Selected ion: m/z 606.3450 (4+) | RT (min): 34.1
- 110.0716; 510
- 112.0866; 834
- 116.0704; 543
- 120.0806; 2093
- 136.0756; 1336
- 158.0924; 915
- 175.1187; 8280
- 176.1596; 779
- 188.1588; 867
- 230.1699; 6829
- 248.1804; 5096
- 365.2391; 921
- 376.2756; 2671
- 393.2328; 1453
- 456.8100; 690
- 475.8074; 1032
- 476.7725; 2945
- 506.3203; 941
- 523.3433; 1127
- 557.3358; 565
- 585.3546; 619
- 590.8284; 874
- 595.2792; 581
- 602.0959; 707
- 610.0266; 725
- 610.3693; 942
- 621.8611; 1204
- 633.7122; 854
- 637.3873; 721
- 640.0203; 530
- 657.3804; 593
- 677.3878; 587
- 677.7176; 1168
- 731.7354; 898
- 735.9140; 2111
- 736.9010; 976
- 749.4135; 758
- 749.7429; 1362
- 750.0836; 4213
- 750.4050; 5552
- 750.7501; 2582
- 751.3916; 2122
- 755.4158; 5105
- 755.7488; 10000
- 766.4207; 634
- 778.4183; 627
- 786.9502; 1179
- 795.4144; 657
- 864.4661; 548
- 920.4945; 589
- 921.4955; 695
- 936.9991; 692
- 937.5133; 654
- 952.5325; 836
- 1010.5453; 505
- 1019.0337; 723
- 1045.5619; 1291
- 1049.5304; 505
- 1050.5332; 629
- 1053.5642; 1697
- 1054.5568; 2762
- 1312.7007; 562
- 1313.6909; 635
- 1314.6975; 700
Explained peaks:
  175.1187 y1 +R
  595.2792 y5
  952.5325 y6 +K[+229.1629]
  476.7725 y6 2+
  590.8284 y8 2+ +LD
  677.3878 y13 3+
  393.2328 b1 +[+229.1629]-Y
  506.3203 b2 +I
  475.8074 b4 2+ +SK[+229.1629]
  557.3358 b5 2+ +Y
  621.8611 b6 2+ +E
  735.9140 b8 2+ +LD
  610.0266 b9 3+ +K[+229.1629]
  633.7122 b10 3+ +A
  750.0836 b13 3+ +FSD
  158.0924 y1-NH3
  1050.5332 y7-NH3
  365.2391 a1
  602.0959 p-NH3 4+
  112.0866 R-NH3 immonium
  120.0806 F immonium
  136.0756 Y immonium
  230.1699 intact tag
  677.7176 y13 3+ isotope
Peptide candidates:
#1 [+229.1629]-YISK[+229.1629]YELDK[+229.1629]AFSDR (very strong)
Modifications: a TMT 6/10/11-plex tag on the N-terminus, a TMT 6/10/11-plex tag on K4 and a TMT 6/10/11-plex tag on K9
Monoisotopic mass: 2421.3512 Da
Bonds covered: 9 of 13
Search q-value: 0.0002
Protein: Complement C3 (C3, P01024)
Residues: 1428-1441
Protein's organism: Homo sapiens
Observed mass: 2421.351 Da

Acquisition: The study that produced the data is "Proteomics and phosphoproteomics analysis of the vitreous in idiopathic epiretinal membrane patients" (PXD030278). Sample from Homo sapiens. Recorded for this sample: material: vitreous humor. The protease used was trypsin. Instrument: Orbitrap Exploris 480; fragmentation: HCD.